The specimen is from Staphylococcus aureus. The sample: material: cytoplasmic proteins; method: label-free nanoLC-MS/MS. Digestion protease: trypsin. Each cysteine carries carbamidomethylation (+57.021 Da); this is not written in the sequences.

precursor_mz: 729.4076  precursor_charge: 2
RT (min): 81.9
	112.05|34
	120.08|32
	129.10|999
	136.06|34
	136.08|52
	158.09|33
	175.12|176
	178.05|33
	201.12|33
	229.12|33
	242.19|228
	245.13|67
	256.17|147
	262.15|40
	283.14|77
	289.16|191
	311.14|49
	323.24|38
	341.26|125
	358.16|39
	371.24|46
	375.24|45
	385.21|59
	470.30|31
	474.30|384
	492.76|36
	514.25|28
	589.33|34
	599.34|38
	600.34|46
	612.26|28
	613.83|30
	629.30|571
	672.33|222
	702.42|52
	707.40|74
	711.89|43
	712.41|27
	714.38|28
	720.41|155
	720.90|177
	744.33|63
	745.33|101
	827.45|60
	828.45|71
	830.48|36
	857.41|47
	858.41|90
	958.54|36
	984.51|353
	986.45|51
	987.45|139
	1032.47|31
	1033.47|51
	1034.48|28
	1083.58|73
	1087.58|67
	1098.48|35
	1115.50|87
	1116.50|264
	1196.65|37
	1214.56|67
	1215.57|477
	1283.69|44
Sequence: LTREQQLDVISR [99%]
PTMs: none; Calculated mass: 1456.7998 Da; Error: +0.6 ppm; Intensity explained: 28%
Ion assignments: 158.09 (y1-NH3) | 175.12 (y1) | 245.13 (y2-NH3) | 262.15 (y2) | 371.24 (b3) | 375.24 (y3) | 474.30 (y4) | 492.76 (b8++) | 589.33 (y5) | 613.83 (y10-NH3++) | 702.42 (y6) | 720.41 (precursor-H2O++) | 720.90 (precursor-NH3++) | 830.48 (y7) | 958.54 (y8) | 984.51 (b8) | 1083.58 (b9) | 1087.58 (y9) | 1196.65 (b10) | 1283.69 (b11)
Looks chimeric with: IKVEELDPENNR/2 at m/z 728.38, with 242.19 (b2) | 289.16 (y2) | 341.26 (b3) | 470.30 (b4) | 599.34 (b5) | 629.30 (y5) | 744.33 (y6) | 827.45 (b7) | 857.41 (y7) | 986.45 (y8) | 1115.50 (y9) | 1214.56 (y10)